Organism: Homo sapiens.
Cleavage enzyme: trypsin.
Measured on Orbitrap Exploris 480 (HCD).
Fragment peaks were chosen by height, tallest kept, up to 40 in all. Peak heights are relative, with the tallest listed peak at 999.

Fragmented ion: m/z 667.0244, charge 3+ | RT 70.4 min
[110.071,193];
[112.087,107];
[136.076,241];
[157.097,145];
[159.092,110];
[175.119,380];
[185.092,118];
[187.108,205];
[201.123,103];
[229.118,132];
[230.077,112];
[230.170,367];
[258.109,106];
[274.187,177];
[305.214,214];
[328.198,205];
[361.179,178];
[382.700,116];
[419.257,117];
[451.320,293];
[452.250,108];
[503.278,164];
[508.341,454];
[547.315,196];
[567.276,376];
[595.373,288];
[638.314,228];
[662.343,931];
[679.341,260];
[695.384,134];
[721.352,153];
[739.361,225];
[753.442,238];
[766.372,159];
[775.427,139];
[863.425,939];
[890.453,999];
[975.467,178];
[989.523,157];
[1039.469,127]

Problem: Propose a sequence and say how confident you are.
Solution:
#1 [TMTpro]-NGADIDVQEGTSGK[TMTpro], 0.99

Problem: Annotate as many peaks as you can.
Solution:
305.214,intact tag
419.257,b1
451.320,y1
508.341,y2
547.315,b3
595.373,y3
662.343,b4
753.442,y5
775.427,b5
890.453,b6
989.523,b7

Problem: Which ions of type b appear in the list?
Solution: b1, b3, b4, b5, b6 and b7.

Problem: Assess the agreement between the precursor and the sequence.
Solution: With a calculated m/z of 667.0244, the error comes to -0.1 ppm.